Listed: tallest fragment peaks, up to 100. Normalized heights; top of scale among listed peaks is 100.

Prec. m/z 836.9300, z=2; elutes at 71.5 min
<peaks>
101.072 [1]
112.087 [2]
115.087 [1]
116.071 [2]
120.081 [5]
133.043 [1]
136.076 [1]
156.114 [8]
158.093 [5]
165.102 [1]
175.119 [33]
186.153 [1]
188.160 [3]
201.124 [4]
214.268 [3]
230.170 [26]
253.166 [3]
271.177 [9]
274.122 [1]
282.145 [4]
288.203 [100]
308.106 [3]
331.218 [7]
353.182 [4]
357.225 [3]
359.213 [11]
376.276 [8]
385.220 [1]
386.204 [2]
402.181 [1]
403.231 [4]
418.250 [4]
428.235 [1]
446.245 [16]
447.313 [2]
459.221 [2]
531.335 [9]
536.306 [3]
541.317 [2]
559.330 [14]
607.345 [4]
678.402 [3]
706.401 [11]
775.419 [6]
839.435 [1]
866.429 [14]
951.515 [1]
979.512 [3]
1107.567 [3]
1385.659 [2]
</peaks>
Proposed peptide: [TMT6plex]-ESIFC[Carbamidomethyl]IQYN[Deamidated]IR - 90%
Modifications: a TMT 6/10/11-plex tag on the N-terminus, carbamidomethylation on C5 and deamidation on N9
Elemental formula: C72[13C]4H118N17[15N]O22S
Calculated mass: 1671.8493 Da
Mass error: -2.3 ppm
Intensity explained: 83%
Bonds covered: 10 of 10
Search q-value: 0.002
Precursor neutral mass: 1671.845 Da
What each peak is: 101.072 immonium Q, 112.087 immonium R-NH3, 120.081 immonium F, 133.043 immonium C(cam), 136.076 immonium Y, 158.093 y1-NH3, 175.119 y1, 201.124 internal SI, 230.170 cleaved tag, 271.177 y2-NH3, 274.122 internal C[Carbamidomethyl]I, 288.203 y2, 308.106 internal FC[Carbamidomethyl], 331.218 a1, 359.213 b1, 385.220 y3-H2O, 386.204 y3-NH3, 402.181 internal C[Carbamidomethyl]IQ, 403.231 y3, 418.250 a2, 428.235 b2-H2O, 446.245 b2, 531.335 a3, 541.317 b3-H2O, 559.330 b3, 678.402 a4, 706.401 b4, 866.429 b5, 951.515 a6, 979.512 b6, 1107.567 b7, 1385.659 b9

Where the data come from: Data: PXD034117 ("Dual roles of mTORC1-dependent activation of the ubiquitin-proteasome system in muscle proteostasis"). The sample was sourced from Mus musculus. Sample details: material: skeletal muscle. The protein sample was treated with trypsin for digestion. Spectrometer: Q Exactive HF.